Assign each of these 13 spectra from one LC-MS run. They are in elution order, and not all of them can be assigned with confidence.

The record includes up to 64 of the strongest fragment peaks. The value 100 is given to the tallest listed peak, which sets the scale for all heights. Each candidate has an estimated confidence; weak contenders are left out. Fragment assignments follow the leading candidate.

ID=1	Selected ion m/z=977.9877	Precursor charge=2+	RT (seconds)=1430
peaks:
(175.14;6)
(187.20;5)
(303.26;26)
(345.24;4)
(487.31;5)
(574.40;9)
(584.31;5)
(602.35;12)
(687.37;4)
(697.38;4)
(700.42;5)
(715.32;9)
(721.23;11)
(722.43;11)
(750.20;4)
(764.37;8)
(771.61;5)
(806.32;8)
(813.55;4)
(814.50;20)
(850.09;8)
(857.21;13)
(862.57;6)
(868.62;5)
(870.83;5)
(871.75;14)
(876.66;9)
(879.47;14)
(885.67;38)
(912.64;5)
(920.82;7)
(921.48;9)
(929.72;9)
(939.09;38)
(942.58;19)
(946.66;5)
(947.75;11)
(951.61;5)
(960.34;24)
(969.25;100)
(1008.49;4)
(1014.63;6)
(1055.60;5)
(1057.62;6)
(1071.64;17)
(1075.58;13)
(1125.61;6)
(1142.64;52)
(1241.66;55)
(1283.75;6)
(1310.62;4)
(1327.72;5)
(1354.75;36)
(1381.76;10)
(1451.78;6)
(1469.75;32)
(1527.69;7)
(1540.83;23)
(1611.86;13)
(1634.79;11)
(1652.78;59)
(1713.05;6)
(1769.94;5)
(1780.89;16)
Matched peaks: y(1) 175.14, y(2) 303.26, y(4) 574.40, y(8) 946.66, y(9) 1075.58, y(11) 1327.72, y(12)++ 721.23, b(7) 764.37, b(8) 879.47, b(9) 1008.49, y(6)-NH3 771.61, y(9)-H2O 1057.62, y(11)-NH3 1310.62, y(15)-H2O++ 868.62, b(15)-NH3 1634.79
Possible peptides:
  EALAELHDEGTVDRDKR as its M+1 isotope, 0.90
  LAAAC[Carbamidomethyl]DVGVETVRFYQR, 0.05
Modified residues: none
Calculated mass: 1952.9552 Da
Precursor neutral mass: 1953.961 Da (M+1 peak)
Residues whose order the peaks leave open: E1-E5, G10-D13, R14-D15

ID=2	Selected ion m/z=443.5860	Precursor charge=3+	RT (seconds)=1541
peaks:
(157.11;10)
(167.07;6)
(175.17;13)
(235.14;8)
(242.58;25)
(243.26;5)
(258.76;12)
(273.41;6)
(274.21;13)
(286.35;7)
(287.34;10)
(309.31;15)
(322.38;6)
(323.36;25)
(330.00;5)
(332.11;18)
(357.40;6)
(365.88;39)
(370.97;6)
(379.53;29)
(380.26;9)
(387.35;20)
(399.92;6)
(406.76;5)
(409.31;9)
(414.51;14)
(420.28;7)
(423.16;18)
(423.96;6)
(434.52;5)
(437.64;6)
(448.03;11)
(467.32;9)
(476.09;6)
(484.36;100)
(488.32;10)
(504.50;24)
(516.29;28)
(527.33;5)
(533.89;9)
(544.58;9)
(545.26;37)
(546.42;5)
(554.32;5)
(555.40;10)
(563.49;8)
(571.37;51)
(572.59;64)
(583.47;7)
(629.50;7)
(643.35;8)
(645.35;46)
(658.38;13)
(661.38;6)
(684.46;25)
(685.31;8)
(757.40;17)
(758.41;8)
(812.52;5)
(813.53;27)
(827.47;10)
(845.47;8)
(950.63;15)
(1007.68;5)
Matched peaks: none
Possible peptides: unassigned
Precursor neutral mass: 1327.736 Da

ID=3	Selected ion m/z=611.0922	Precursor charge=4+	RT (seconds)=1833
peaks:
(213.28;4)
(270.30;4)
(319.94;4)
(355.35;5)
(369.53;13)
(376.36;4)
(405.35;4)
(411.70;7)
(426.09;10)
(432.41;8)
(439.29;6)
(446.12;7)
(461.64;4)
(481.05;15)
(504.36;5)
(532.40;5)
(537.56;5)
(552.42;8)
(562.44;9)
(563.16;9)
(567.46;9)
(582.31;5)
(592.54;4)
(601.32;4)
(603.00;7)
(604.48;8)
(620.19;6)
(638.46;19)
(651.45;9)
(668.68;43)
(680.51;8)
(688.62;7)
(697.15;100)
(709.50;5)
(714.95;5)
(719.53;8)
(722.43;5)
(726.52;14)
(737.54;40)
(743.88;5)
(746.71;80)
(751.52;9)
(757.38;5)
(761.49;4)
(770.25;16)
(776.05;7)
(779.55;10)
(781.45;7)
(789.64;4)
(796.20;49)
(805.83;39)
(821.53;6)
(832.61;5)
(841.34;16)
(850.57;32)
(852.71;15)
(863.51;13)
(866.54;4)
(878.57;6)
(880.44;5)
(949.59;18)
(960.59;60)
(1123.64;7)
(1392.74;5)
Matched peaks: y(6) 726.52, y(7) 863.51, y(7)++ 432.41, y(8) 960.59, y(8)++ 481.05, y(9) 1123.64, y(9)++ 562.44, y(11)++ 668.68, y(12) 1392.74, y(12)++ 697.15, y(13)++ 746.71, y(14)++ 796.20, y(15)++ 852.71, b(7) 638.46, b(8) 737.54, b(8)++ 369.53, b(9) 850.57, b(9)++ 426.09, b(10) 949.59, b(16)++ 789.64, b(8)-H2O 719.53, b(9)-H2O 832.61
Possible peptides:
  VAKPGGQVLVVGPDYPHNPVLQR as its M+1 isotope, 0.99
Modified residues: none
Calculated mass: 2439.3387 Da
Precursor neutral mass: 2440.340 Da (M+1 peak)
Residues whose order the peaks leave open: V1-Q7, P13-D14, N18-R23

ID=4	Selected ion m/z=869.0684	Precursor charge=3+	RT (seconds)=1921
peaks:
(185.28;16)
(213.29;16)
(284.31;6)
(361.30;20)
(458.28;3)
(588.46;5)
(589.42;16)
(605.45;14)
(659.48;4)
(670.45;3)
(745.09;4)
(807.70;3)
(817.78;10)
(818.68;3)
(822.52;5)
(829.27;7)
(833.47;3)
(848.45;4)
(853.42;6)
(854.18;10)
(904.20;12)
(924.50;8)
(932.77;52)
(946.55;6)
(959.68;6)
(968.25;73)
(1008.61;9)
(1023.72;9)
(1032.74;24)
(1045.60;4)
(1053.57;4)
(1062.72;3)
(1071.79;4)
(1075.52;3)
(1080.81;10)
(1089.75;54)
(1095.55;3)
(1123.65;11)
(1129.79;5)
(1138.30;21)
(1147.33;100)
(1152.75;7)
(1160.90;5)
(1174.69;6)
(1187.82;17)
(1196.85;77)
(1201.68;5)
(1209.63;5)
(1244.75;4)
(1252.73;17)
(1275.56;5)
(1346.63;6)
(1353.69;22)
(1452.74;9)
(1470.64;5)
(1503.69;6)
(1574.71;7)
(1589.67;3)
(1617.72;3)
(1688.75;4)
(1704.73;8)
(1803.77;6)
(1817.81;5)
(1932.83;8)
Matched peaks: y(3) 361.30, y(5) 589.42, y(8) 924.50, y(9) 1053.57, y(10) 1209.63, y(10)++ 605.45, y(13)++ 817.78, y(14)++ 853.42, y(15)++ 904.20, y(16)++ 932.77, y(17)++ 968.25, y(18)++ 1032.74, y(19)++ 1089.75, y(20)++ 1147.33, y(21)++ 1196.85, b(2) 213.29, b(6) 670.45, b(18)++ 1008.61, y(4)-H2O 458.28, y(12)-NH3 1470.64, y(13)-NH3 1617.72, y(14)-NH3 1688.75, y(18)-H2O++ 1023.72, y(19)-H2O++ 1080.81, y(20)-H2O++ 1138.30, y(21)-H2O++ 1187.82, a(2) 185.28, a(3) 284.31, a(12) or y(22)++ 1252.73
Possible peptides:
  VLVDNEAGTAFYDREGYDLDGER as its M+1 isotope, 0.99
Modified residues: none
Calculated mass: 2603.1776 Da
Precursor neutral mass: 2604.183 Da (M+1 peak)
Residues whose order the peaks leave open: V1-L2, F11-D13, G16-D18, L19-D20, G21-R23

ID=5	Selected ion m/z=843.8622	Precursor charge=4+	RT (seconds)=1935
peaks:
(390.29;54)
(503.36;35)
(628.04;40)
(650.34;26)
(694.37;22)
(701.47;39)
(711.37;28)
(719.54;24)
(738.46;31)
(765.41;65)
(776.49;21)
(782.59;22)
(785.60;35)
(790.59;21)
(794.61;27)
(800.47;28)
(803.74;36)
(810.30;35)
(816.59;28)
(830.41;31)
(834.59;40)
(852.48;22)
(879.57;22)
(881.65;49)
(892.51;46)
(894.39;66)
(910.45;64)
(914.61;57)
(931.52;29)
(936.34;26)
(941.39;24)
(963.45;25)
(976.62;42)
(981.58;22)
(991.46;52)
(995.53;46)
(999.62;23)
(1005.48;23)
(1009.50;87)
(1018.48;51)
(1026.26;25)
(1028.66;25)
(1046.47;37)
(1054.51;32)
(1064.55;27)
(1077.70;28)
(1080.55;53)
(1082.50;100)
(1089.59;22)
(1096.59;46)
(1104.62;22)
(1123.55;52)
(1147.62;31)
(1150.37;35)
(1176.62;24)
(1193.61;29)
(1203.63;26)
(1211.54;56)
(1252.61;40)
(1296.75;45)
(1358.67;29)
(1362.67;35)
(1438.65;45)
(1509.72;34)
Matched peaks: y(4) 390.29, y(5) 503.36, y(6) 650.34, y(7) 765.41, y(8) 894.39, y(9) 995.53, y(10) 1082.50, y(11) 1211.54, y(12) 1358.67, y(14)++ 794.61, b(6) 694.37, b(8) 910.45, b(9) 1009.50, b(10) 1123.55, b(11) 1252.61, b(13) 1438.65, b(14) 1509.72, y(10)-H2O 1064.55, y(11)-H2O 1193.61, b(9)-H2O 991.46, a(9) 981.58
Possible peptides:
  VVDEHNDTVNEGEAQFNDFESTEDM[Oxidation]LGSAR as its M+1 isotope, 0.99
Modified residues: oxidation on M25
Calculated mass: 3370.4168 Da
Precursor neutral mass: 3371.420 Da (M+1 peak)
Residues whose order the peaks leave open: V1-N6, D7-T8, G12-E13, Q15-F16, N17-D18, G27-R30

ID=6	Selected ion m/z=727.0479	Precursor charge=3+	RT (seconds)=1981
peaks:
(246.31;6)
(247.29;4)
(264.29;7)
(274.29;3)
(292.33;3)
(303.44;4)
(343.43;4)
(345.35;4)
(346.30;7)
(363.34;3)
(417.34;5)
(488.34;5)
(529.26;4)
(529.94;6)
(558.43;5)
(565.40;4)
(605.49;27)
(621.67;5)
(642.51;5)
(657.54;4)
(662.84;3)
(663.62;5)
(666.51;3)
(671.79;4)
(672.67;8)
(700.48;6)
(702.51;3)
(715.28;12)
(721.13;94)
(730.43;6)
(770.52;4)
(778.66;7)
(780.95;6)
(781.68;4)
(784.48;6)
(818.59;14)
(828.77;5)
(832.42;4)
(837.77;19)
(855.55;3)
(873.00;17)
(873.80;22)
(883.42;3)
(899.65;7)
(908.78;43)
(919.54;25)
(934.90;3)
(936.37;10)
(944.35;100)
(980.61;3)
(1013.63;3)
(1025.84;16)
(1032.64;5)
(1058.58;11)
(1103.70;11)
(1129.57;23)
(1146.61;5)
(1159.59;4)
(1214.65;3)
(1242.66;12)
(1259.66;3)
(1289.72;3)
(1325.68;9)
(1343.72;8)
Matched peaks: y(3) 345.35, y(5) 605.49, y(5)++ 303.44, y(7) 818.59, y(8) 919.54, y(9) 1032.64, y(10) 1103.70, y(12) 1289.72, y(14)++ 780.95, y(15)++ 837.77, y(16)++ 873.00, y(17)++ 908.78, y(18)++ 944.35, y(19)++ 1025.84, b(2) 292.33, b(3) 363.34, b(11) 1146.61, b(12) 1259.66, b(14)++ 730.43, y(6)-NH3 702.51, b(2)-H2O 274.29, b(3)-NH3 346.30, b(4)-NH3 417.34, b(5)-NH3 488.34, b(10)-NH3 1058.58, b(11)-NH3 1129.57, b(12)-NH3 1242.66, a(2) 264.29, b(7)-H2O or y(13)-NH3++ 715.28, parent-H2O+++ 721.13
Possible peptides:
  QYAAALDRADAITVNPYLGR as its M+1 isotope, 0.99
Modified residues: none
Calculated mass: 2177.1229 Da
Precursor neutral mass: 2178.122 Da (M+1 peak)
Residues whose order the peaks leave open: D7-R8, A9-D10, P16-Y17, L18-R20

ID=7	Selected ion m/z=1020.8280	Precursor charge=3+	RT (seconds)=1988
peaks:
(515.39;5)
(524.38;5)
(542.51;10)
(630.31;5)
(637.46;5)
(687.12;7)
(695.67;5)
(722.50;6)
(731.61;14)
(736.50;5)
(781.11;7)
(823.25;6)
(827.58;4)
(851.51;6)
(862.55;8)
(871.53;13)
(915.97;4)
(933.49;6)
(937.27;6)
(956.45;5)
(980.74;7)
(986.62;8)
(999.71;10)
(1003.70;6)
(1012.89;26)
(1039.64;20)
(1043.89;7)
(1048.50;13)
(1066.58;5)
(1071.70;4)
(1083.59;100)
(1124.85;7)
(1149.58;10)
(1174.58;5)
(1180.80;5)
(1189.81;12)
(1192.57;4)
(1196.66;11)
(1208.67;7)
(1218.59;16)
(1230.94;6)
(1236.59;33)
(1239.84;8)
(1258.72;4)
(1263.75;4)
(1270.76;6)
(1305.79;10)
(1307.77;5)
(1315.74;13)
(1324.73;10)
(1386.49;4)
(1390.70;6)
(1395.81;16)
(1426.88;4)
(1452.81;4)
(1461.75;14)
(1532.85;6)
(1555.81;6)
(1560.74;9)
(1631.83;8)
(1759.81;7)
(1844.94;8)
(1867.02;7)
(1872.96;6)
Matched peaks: y(18)++ 956.45, b(8) 862.55, b(9) 933.49, b(10) 1048.50, b(11) 1149.58, b(12) 1236.59, b(14) 1390.70, b(15) 1461.75, b(15)++ 731.61, b(16) 1560.74, b(16)++ 781.11, b(17) 1631.83, b(18) 1759.81, b(19) 1872.96, b(21)++ 1071.70, b(12)-H2O 1218.59, b(13)-H2O 1315.74, b(15)-H2O++ 722.50, b(18)-H2O++ 871.53
Possible peptides:
  ASEGDRVFADTSPGAVAQIPD[Carbamidomethyl]QLDVTGMR, 0.20
  ASEGDRVFADTSPGAVAQIPDQLDVTGM[Carbamidomethyl]R, 0.10
  ASEGDRVFADTSPGAVAQIPDQLD[Carbamidomethyl]VTGMR, 0.05
  something else, 0.65
Precursor neutral mass: 3059.462 Da

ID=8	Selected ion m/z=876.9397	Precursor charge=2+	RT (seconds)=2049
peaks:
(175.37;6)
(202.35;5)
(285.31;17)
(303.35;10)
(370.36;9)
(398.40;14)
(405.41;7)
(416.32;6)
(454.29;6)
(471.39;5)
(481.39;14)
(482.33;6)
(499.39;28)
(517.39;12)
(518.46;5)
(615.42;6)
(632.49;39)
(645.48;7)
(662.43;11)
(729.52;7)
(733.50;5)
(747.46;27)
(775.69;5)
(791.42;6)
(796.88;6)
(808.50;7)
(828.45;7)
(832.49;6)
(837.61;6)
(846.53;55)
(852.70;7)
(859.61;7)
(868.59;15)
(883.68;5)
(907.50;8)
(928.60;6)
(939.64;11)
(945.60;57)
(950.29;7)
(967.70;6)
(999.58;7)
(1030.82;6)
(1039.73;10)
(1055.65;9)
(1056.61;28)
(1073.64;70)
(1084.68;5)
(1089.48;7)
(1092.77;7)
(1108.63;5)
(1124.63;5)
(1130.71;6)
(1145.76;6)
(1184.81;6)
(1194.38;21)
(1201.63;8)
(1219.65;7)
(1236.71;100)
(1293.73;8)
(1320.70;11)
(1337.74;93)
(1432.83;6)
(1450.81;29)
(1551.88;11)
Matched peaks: y(1) 175.37, y(3) 405.41, y(5) 632.49, y(6) 747.46, y(7) 846.53, y(8) 945.60, y(9) 1073.64, y(10) 1236.71, y(11) 1337.74, y(12) 1450.81, y(13) 1551.88, b(3) 303.35, b(4) 416.32, b(5) 517.39, b(7) 808.50, b(8) 907.50, y(5)-NH3 615.42, y(6)-H2O 729.52, y(7)-H2O 828.45, y(8)-NH3 928.60, y(9)-H2O 1055.65, y(9)-NH3 1056.61, y(10)-NH3 1219.65, y(11)-NH3 1320.70, b(3)-H2O 285.31, b(4)-H2O 398.40, b(5)-H2O 499.39, b(6)-H2O 662.43, b(7)-NH3 791.42
Possible peptides:
  [Carbamidomethyl]-SGTLTYQVVDNLTER, 0.55
  something else, 0.45
Precursor neutral mass: 1751.865 Da

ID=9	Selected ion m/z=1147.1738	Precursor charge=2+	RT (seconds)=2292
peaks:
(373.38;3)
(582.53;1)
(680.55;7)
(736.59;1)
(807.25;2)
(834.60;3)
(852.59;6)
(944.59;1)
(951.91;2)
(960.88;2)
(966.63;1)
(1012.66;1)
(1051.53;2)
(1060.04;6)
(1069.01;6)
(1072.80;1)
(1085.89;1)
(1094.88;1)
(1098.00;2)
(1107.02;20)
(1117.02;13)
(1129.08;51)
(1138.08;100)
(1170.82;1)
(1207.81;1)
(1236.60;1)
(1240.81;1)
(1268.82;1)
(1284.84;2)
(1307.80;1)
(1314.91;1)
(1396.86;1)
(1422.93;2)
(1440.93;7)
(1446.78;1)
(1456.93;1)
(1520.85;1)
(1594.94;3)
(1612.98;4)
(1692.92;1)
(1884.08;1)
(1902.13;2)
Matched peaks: y(3) 373.38, y(13) 1440.93, y(15) 1612.98, y(20)++ 1069.01, b(6) 680.55, b(8) 852.59, y(13)-H2O 1422.93, y(15)-H2O 1594.94, b(8)-H2O 834.60, b(18)-H2O 1902.13, parent-H2O++ 1138.08
Possible peptides:
  RLPVVDGDRLVGILTVTDVVR as its M+1 isotope, 0.90
Modified residues: none
Calculated mass: 2291.3325 Da
Precursor neutral mass: 2292.333 Da (M+1 peak)
Residues whose order the peaks leave open: L2-D6, G7-D8, R9-D18, V19-R21

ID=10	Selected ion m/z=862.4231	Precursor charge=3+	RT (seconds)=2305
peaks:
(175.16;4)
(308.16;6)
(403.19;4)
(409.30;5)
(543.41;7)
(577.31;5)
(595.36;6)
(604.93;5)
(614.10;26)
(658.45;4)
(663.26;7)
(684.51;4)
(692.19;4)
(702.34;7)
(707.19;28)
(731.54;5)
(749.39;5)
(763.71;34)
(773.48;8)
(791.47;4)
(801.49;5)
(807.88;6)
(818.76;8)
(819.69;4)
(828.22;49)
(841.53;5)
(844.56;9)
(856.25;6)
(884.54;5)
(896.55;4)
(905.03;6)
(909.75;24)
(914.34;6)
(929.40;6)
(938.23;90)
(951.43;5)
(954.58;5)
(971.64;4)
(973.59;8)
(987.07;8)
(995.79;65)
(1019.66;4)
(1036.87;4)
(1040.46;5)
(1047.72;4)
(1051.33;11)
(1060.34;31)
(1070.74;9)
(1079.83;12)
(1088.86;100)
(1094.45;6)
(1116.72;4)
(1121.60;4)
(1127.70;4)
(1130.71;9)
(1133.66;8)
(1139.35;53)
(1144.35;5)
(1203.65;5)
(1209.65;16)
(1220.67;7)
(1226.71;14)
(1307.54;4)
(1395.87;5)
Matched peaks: y(1) 175.16, y(4) 543.41, y(5) 658.45, y(8) 971.64, y(11) 1226.71, y(11)++ 614.10, y(15)++ 828.22, y(16)++ 909.75, y(17)++ 938.23, y(18)++ 995.79, y(19)++ 1060.34, y(20)++ 1088.86, y(21)++ 1139.35, y(22)++ 1220.67, b(3) 308.16, b(4) 409.30, b(6) 595.36, b(22)++ 1127.70, y(7)-NH3 841.53, y(8)-NH3 954.58, y(11)-NH3 1209.65, y(19)-H2O++ 1051.33, y(20)-H2O++ 1079.83, b(6)-H2O 577.31, b(7)-H2O 692.19, y(13)++ or y(19)+++ 707.19, y(14)++ or b(15)++ 763.71, parent-H2O+++ 856.25
Possible peptides:
  SGYTGEDGYEISVPASIAEDLVRR as its M+1 isotope, 0.99
Modified residues: none
Calculated mass: 2583.2453 Da
Precursor neutral mass: 2584.247 Da (M+1 peak)
Residues whose order the peaks leave open: S1-G2, E10-V13, P14-S16, I17-E19, L21-V22

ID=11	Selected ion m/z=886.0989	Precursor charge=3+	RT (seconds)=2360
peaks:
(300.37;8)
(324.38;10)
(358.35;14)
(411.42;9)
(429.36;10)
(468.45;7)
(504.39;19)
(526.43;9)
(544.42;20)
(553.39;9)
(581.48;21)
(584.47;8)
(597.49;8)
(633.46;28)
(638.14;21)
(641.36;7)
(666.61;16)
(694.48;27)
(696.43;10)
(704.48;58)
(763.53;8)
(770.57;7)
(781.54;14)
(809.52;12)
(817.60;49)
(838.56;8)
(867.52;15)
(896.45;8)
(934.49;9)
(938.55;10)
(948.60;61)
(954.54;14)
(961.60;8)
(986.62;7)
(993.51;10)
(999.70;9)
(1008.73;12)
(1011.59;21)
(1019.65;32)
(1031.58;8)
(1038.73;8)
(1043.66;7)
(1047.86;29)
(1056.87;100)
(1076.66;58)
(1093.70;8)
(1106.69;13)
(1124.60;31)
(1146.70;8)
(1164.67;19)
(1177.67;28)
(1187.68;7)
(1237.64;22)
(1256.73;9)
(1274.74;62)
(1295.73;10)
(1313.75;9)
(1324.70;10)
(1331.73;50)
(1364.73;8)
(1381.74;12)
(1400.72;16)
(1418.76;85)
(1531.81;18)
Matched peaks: y(4) 504.39, y(5) 633.46, y(6) 704.48, y(7) 817.60, y(8) 948.60, y(9) 1019.65, y(10) 1076.66, y(11) 1177.67, y(12) 1274.74, y(12)++ 638.14, y(13) 1331.73, y(13)++ 666.61, y(14) 1418.76, y(15) 1531.81, y(21)++ 1056.87, b(3) 300.37, b(4) 429.36, b(5) 544.42, b(6) 641.36, b(8) 867.52, b(9) 954.54, b(10) 1011.59, b(11) 1124.60, b(12) 1237.64, b(13) 1324.70, b(14) 1381.74, y(12)-H2O 1256.73, y(13)-H2O 1313.75, y(21)-H2O++ 1047.86, b(10)-H2O 993.51, b(11)-H2O 1106.69, b(16)-H2O++ 781.54
Possible peptides:
  ADIEDPPESGLISGPTGAMLAESLER as its M+1 isotope, 0.99
Modified residues: none
Calculated mass: 2654.2745 Da
Precursor neutral mass: 2655.275 Da (M+1 peak)
Residues whose order the peaks leave open: A1-I3, P7-E8, S23-R26

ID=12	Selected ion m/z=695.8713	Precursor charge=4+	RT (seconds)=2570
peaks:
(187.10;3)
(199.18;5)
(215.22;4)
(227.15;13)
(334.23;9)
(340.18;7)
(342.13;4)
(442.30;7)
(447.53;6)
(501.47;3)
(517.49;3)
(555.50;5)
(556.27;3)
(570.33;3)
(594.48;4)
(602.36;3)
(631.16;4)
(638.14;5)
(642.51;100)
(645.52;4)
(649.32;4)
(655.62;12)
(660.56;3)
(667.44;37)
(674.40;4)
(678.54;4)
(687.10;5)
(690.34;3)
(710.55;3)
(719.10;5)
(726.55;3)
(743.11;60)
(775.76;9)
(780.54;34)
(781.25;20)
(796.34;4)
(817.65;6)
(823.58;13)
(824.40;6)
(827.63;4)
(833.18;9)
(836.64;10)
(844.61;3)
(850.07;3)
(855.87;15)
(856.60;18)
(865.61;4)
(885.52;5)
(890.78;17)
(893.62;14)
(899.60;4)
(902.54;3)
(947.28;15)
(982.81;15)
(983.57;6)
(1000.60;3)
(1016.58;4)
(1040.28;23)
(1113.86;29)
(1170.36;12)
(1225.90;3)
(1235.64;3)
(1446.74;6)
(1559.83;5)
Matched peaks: y(4) 442.30, y(5) 570.33, y(6) 667.44, y(6)++ 334.23, y(7) 780.54, y(12)++ 690.34, y(13)++ 719.10, y(14)++ 775.76, y(14)+++ 517.49, y(15)++ 833.18, y(16)++ 890.78, y(17)++ 947.28, y(18)++ 982.81, y(18)+++ 655.62, y(19)++ 1040.28, y(20)++ 1113.86, y(20)+++ 743.11, y(21)++ 1170.36, y(22)+++ 823.58, y(23)+++ 855.87, b(2) 215.22, a(2) 187.10
Possible peptides:
  VDPEIFDALDDLGRTIDNIPKPGIR as its M+1 isotope, 0.99
Modified residues: none
Calculated mass: 2778.4552 Da
Precursor neutral mass: 2779.456 Da (M+1 peak)
Residues whose order the peaks leave open: V1-D2, R14-N18, P22-R25

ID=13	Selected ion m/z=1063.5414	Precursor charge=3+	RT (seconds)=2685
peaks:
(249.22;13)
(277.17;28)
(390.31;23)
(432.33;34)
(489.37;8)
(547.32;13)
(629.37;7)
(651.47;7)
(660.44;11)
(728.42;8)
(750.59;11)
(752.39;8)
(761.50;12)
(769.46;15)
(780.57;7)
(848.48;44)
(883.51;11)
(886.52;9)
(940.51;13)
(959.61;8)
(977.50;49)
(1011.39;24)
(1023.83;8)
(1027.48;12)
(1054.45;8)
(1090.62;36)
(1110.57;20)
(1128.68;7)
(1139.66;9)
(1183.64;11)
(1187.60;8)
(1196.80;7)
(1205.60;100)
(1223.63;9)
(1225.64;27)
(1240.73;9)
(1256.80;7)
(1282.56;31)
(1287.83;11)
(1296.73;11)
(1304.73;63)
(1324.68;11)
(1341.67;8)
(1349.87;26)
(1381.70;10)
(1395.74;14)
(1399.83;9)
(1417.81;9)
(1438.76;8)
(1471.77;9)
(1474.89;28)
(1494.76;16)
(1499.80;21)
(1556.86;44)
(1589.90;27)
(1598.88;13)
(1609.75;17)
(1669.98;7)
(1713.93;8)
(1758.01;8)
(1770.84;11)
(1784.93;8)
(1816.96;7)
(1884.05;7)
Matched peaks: y(4) 432.33, y(5) 547.32, y(6) 660.44, y(7) 761.50, y(8) 848.48, y(9) 977.50, y(10) 1090.62, y(11) 1205.60, y(12) 1304.73, y(13) 1417.81, y(14) 1474.89, y(15) 1589.90, y(18) 1816.96, b(2) 277.17, b(3) 390.31, b(4) 489.37, b(10) 1139.66, b(11) 1240.73, b(14) 1499.80, b(14)++ 750.59, b(15) 1598.88, b(16) 1713.93, b(17) 1770.84, b(18) 1884.05, y(9)-H2O 959.61, y(11)-H2O 1187.60, b(11)-NH3 1223.63, a(2) 249.22, a(14) 1471.77, y(27)++ or y(13)-H2O 1399.83
Possible peptides:
  YLIVPMDHGLTMGAVDGLVDIESTIDGVTR as its M+1 isotope, 0.99
Modified residues: none
Calculated mass: 3186.5941 Da
Precursor neutral mass: 3187.602 Da (M+1 peak)
Residues whose order the peaks leave open: Y1-L2, P5-L10, G13-A14, G27-R30

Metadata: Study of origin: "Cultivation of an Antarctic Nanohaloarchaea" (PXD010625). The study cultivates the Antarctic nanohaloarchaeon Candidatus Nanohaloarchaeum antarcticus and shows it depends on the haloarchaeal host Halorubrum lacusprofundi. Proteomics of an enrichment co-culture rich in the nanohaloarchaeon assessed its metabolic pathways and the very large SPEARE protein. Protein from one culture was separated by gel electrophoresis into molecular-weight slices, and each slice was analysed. Recorded for this sample: run type: fraction series; organism: Candidatus Nanohaloarchaeum antarcticus with Halorubrum lacusprofundi (enrichment co-culture); material: cells (whole cell protein extract); extract: SDS-PAGE gel slice, in-gel trypsin digest; fraction: gel slice below 52 kDa. Protease for the digest: trypsin. Recorded on Orbitrap Fusion Lumos. MS2 resolution: low (0.5 m/z tolerance).